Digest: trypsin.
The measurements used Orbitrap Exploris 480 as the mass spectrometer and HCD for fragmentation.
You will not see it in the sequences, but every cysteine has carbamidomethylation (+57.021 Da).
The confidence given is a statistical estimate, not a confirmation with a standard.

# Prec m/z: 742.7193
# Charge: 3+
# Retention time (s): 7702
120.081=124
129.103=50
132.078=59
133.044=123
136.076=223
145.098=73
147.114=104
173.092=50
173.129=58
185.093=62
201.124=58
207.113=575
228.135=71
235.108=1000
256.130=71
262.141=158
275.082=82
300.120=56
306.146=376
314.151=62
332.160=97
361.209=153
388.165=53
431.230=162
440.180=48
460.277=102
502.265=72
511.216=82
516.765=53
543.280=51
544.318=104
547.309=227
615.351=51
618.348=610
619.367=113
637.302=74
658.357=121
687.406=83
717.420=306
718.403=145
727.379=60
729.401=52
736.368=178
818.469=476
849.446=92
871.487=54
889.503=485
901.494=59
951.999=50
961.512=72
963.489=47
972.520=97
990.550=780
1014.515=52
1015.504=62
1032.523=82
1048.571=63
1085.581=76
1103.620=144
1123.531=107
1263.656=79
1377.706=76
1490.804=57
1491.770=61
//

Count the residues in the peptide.
Residues: 21.

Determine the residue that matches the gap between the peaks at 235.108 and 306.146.
Measured gap 71.038 versus residue mass 71.037: a match to alanine (A).

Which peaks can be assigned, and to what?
[(147.11, "y_1 +K"), (262.14, "y_2 +D"), (361.21, "y_3 +V"), (460.28, "y_4 +V"), (547.31, "y_5 +S"), (618.35, "y_6 +A"), (717.42, "y_7 +V"), (818.47, "y_8 +T"), (889.50, "y_9 +A"), (990.55, "y_10 +T"), (1103.62, "y_11 +L"), (1263.66, "y_12 +C"), (1377.71, "y_13 +N"), (1490.80, "y_14 +L"), (235.11, "b_2 +AY"), (306.15, "b_3 +A"), (637.30, "b_6 +PSF"), (736.37, "b_7 +V"), (849.45, "b_8 +L"), (963.49, "b_9 +N"), (1123.53, "b_10 +C"), (129.10, "y_1-H2O"), (871.49, "y_9-H2O"), (952.00, "y_18-H2O++"), (207.11, "a_2"), (145.10, "internal-TA-CO"), (173.09, "internal-TA"), (173.13, "internal-TV-CO"), (185.09, "internal-PS"), (201.12, "internal-TV"), (228.14, "internal-LN"), (256.13, "internal-APS"), (275.08, "internal-NC"), (332.16, "internal-YAP"), (388.17, "internal-LNC"), (431.23, "internal-PSFV"), (544.32, "internal-PSFVL"), (658.36, "internal-PSFVLN"), (120.08, "Imm-F"), (133.04, "Imm-C(cam)"), (136.08, "Imm-Y")]

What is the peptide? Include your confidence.
AYAPSFVLNCLTATVASVVDK
Probability correct: 0.99

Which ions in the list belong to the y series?
y1, y2, y3, y4, y5, y6, y7, y8, y9, y10, y11, y12, y13 and y14.

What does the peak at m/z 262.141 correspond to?
The m/z 262.141 peak is y_2, meaning the last 2 residues (DK), charge 1+.

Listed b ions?
b2, b3, b6, b7, b8, b9 and b10.

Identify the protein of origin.
Solute-binding component of ABC transporter (RL4651, Q1MAA5, Rhizobium johnstonii), residues 165 to 185; it is shared, with other genes numbering 18.